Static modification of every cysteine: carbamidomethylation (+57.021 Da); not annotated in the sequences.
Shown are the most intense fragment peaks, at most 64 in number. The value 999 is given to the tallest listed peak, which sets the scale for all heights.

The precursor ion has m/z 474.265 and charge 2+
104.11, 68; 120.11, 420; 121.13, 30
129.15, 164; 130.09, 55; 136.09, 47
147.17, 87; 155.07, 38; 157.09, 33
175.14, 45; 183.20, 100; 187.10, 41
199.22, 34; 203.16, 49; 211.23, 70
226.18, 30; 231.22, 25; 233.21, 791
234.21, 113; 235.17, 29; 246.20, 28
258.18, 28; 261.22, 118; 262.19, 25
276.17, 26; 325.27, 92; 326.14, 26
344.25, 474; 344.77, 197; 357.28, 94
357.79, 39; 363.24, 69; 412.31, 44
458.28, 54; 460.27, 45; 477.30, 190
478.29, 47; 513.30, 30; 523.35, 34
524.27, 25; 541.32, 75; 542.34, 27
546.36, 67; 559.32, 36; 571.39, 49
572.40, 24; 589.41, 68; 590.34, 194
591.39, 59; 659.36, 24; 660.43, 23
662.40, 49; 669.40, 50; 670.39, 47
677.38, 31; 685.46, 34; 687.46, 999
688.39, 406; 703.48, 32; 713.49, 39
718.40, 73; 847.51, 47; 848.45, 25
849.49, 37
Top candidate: FIPLNSEK
How sure: 0.99
Chemical formula: C44H70N10O13; Monoisotopic mass: 946.5124 Da; Bonds covered: 6 of 7; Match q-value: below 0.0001; Taxon: Nitrosopumilus maritimus; Measured neutral mass: 946.515 Da
Annotated peaks:
104.11, 68 "n/a"; 120.11, 420 "n/a"; 121.13, 30 "n/a"
129.15, 164 "y1-18"; 130.09, 55 "n/a"; 136.09, 47 "n/a"
147.17, 87 "y1"; 155.07, 38 "n/a"; 157.09, 33 "n/a"
175.14, 45 "n/a"; 183.20, 100 "n/a"; 187.10, 41 "n/a"
199.22, 34 "n/a"; 203.16, 49 "n/a"; 211.23, 70 "n/a"
226.18, 30 "n/a"; 231.22, 25 "n/a"; 233.21, 791 "a2"
234.21, 113 "n/a"; 235.17, 29 "n/a"; 246.20, 28 "n/a"
258.18, 28 "y2-18"; 261.22, 118 "b2"; 262.19, 25 "n/a"
276.17, 26 "y2"; 325.27, 92 "n/a"; 326.14, 26 "n/a"
344.25, 474 "y6^2"; 344.77, 197 "n/a"; 357.28, 94 "n/a"
357.79, 39 "n/a"; 363.24, 69 "y3"; 412.31, 44 "n/a"
458.28, 54 "n/a"; 460.27, 45 "y4-17"; 477.30, 190 "y4"
478.29, 47 "y4 13C"; 513.30, 30 "n/a"; 523.35, 34 "n/a"
524.27, 25 "n/a"; 541.32, 75 "n/a"; 542.34, 27 "n/a"
546.36, 67 "n/a"; 559.32, 36 "n/a"; 571.39, 49 "n/a"
572.40, 24 "n/a"; 589.41, 68 "n/a"; 590.34, 194 "y5"
591.39, 59 "y5 13C"; 659.36, 24 "n/a"; 660.43, 23 "n/a"
662.40, 49 "n/a"; 669.40, 50 "y6-18"; 670.39, 47 "n/a"
677.38, 31 "n/a"; 685.46, 34 "n/a"; 687.46, 999 "y6"
688.39, 406 "y6 13C"; 703.48, 32 "n/a"; 713.49, 39 "n/a"
718.40, 73 "n/a"; 847.51, 47 "n/a"; 848.45, 25 "n/a"
849.49, 37 "n/a"

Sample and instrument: The analysed material came from Nitrosopumilus maritimus SCM1. The sample: strain: SCM1; material: whole cells; medium: trace metal clean medium with 1 mM ammonia. The enzyme used for digestion was trypsin. Data acquired on Orbitrap Fusion. Fragment masses are of low resolution, good to about 0.5 m/z.